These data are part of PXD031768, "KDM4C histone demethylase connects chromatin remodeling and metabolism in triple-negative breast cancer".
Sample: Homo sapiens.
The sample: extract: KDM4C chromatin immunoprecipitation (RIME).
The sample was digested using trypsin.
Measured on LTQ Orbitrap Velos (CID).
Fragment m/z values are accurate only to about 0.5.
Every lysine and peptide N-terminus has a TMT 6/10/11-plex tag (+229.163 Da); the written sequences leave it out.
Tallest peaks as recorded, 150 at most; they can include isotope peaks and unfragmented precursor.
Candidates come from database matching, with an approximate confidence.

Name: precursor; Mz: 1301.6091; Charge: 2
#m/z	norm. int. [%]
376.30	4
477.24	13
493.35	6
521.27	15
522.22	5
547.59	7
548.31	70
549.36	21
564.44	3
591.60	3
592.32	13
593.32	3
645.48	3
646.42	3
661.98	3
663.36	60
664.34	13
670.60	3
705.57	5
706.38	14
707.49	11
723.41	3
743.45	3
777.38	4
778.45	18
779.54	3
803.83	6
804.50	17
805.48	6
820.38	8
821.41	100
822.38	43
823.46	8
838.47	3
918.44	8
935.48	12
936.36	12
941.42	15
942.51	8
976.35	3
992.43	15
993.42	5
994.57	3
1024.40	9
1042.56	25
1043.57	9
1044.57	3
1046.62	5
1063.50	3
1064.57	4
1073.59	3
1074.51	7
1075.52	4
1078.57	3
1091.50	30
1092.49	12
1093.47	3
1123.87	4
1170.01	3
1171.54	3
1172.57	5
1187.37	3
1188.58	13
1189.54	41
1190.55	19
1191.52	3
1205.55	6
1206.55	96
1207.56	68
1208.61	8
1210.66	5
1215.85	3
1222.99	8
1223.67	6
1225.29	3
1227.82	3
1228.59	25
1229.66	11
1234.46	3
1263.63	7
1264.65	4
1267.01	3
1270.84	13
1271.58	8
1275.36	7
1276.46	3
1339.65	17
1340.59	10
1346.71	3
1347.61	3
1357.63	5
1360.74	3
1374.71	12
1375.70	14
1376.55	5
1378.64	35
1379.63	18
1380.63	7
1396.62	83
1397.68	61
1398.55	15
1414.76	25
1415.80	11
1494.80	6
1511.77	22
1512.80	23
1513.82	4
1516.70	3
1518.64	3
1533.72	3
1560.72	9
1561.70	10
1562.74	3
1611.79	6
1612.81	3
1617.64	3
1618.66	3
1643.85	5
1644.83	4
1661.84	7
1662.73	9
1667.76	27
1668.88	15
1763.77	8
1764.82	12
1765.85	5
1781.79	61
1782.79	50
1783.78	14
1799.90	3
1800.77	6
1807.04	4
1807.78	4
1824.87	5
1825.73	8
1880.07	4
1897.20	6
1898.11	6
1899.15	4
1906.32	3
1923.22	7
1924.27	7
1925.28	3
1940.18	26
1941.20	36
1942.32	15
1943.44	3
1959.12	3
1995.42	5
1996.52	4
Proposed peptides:
1. QYANDNGVDGE(-h2o)WTYDDATK [90%]
Mods: dehydration on E11 | Molecular formula: C108[13C]8H166N26[15N]2O40 | Calculated mass: 2601.2025 Da | Precursor mass error: +0.4 ppm | Share of listed intensity explained: 70% | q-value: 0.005 | Residues whose order the peaks leave open: Q1-Y2
Explained peaks:
- 376.30: y1
- 477.24: y2
- 493.35: a2
- 521.27: b2
- 522.22: b2 iso1
- 548.31: y3
- 549.36: y3 iso1
- 592.32: b3
- 593.32: b3 iso1
- 646.42: y4-NH3
- 663.36: y4
- 664.34: y4 iso1
- 706.38: b4
- 778.45: y5
- 779.54: y5 iso1
- 804.50: b5-NH3
- 805.48: b5-NH3 iso1
- 821.41: b5
- 822.38: b5 iso1
- 918.44: b6-NH3
- 935.48: b6
- 941.42: y6
- 942.51: y6 iso1
- 992.43: b7
- 993.42: b7 iso1
- 1042.56: y7
- 1043.57: y7 iso1
- 1063.50: a8
- 1073.59: b8-H2O
- 1074.51: b8-NH3
- 1075.52: b8-NH3 iso1
- 1091.50: b8
- 1092.49: b8 iso1
- 1188.58: b9-H2O
- 1189.54: b9-NH3
- 1190.55: b9-NH3 iso1
- 1206.55: b9
- 1207.56: b9 iso1
- 1210.66: y8-H2O
- 1228.59: y8
- 1229.66: y8 iso1
- 1263.63: b10
- 1264.65: b10 iso1
- 1339.65: y9
- 1340.59: y9 iso1
- 1357.63: b11-NH3
- 1374.71: b11
- 1396.62: y10
- 1397.68: y10 iso1
- 1511.77: y11
- 1512.80: y11 iso1
- 1560.72: b12
- 1561.70: b12 iso1
- 1661.84: b13
- 1667.76: y13
- 1668.88: y13 iso1
- 1763.77: y14-H2O
- 1764.82: y14-NH3
- 1765.85: y14-NH3 iso1
- 1781.79: y14
- 1782.79: y14 iso1
- 1807.78: b14-NH3
- 1824.87: b14